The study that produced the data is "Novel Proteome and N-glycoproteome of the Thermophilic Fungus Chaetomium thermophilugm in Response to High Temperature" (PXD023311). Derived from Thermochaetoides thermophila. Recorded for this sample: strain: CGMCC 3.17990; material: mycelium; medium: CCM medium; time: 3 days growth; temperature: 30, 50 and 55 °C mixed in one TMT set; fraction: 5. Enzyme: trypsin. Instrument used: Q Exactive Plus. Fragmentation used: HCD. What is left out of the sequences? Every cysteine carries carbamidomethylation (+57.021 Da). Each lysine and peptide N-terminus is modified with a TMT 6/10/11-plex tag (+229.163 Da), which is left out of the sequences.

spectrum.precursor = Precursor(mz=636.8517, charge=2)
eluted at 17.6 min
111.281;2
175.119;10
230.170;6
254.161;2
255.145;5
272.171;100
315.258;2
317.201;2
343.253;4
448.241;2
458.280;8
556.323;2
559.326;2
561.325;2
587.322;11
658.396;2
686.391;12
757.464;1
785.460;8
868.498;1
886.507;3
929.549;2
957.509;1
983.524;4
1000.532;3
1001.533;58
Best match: IDEVVTDPR 99%
PTMs: only the fixed ones; Monoisotopic mass: 1271.6924 Da; Backbone bonds with an ion: 8 of 8; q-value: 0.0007; Protein match: Cystathionine beta-synthase (CTHT_0022050, G0S402); Taxon: Chaetomium thermophilum; Measured neutral mass: 1271.689 Da
Marked peaks: 272.171 y2 | 1001.533 b7 | 686.391 b4 | 587.322 b3 | 175.119 y1 | 458.280 b2 | 785.460 b5 | 230.170 cleaved tag | 255.145 y2-NH3 | 983.524 b7-H2O | 343.253 b1 | 886.507 b6 | 658.396 a4 | 315.258 a1 | 254.161 y2-H2O | 559.326 a3 | 868.498 b6-H2O | 757.464 a5